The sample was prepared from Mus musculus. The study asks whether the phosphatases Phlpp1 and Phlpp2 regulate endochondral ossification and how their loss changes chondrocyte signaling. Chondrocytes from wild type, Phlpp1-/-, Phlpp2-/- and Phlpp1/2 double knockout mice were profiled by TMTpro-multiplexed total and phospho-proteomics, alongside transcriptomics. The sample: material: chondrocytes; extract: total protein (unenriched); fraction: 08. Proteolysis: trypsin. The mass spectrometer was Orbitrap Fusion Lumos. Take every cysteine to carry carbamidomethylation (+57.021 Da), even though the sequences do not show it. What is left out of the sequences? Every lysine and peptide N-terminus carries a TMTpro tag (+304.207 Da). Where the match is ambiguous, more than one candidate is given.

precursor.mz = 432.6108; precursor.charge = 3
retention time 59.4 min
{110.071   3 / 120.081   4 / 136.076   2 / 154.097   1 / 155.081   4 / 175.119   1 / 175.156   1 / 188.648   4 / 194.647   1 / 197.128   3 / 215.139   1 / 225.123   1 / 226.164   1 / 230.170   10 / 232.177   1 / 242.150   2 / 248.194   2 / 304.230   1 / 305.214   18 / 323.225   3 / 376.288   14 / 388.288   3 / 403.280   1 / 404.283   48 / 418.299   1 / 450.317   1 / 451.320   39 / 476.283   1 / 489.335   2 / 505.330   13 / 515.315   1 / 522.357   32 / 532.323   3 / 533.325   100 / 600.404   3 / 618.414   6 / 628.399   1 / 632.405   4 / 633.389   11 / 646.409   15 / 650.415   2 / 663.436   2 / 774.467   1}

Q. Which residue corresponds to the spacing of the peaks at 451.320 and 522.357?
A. The separation is 71.037, consistent with alanine (A) at residue mass 71.037.

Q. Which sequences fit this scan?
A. VELAGAK - 95%

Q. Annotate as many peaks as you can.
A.
m/z 226.164: y1^2+
m/z 242.150: internal LAG
m/z 305.214: intact tag
m/z 376.288: a1
m/z 404.283: b1
m/z 451.320: y1
m/z 505.330: a2
m/z 515.315: b2-H2O
m/z 522.357: y2
m/z 533.325: b2
m/z 618.414: a3
m/z 628.399: b3-H2O
m/z 632.405: y4-H2O
m/z 633.389: y4-NH3
m/z 646.409: b3
m/z 650.415: y4
m/z 774.467: b5

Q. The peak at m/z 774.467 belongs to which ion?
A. That's b5 at m/z 774.467, in other words the first 5 residues (VELAG), charge 1+.